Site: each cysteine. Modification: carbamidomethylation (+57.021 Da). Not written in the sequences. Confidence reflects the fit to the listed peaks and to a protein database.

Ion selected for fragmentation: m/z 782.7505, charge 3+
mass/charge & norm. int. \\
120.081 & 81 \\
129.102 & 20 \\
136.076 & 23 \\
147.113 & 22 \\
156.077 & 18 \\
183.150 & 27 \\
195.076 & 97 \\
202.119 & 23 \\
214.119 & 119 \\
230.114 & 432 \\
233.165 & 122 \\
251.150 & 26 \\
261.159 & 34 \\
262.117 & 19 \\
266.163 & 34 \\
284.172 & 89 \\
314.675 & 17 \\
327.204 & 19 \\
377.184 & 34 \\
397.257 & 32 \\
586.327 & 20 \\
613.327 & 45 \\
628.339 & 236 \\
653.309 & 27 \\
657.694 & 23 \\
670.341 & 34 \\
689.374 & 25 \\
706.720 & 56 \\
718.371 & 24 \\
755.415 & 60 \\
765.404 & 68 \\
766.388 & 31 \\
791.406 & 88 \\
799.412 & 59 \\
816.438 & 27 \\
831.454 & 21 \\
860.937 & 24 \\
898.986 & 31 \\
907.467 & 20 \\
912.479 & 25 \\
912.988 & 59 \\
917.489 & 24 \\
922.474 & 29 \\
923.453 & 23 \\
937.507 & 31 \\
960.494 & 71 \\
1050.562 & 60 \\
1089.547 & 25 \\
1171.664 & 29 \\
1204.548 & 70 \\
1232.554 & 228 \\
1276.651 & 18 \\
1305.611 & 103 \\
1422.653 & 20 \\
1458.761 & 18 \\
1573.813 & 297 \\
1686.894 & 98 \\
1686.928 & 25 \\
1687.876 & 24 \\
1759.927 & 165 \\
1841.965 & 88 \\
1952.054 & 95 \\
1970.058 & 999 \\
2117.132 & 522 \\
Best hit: TQFPIQTVRPELHWTDLHK, almost certain, 99%
Mods: none
Elemental formula: C108H164N30O29
Precursor mass error: +0.7 ppm
Explained intensity: 51%
Bonds covered: 8 of 18
Precursor neutral mass: 2345.230 Da
Stretches of unproven order: T1-Q2, P4-I5, Q6-H13, T15-D16
What each peak is:
120.08: imm. F
129.10: y1-18
147.11: y1
202.12: a2
230.11: b2
251.15: internal-LH
266.16: y2-18
284.17: y2
377.18: b3
397.26: y3
613.33: y5
799.41: y6
1050.56: y17-17^2
1759.93: y14
1952.05: y16-18
1970.06: y16
2117.13: y17

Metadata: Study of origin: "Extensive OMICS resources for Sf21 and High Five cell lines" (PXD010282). The study covers Spodoptera frugiperda and Trichoplusia ni. Conditions of this sample: strain: High Five; material: cells; extract: tryptic peptides, high pH reversed-phase prefractionated; method: MaxQuant Andromeda peak list, HCD FTMS. Proteins were proteolysed with trypsin. Peaks come from MaxQuant's processed lists, in which most multiply charged fragments are given as 1+.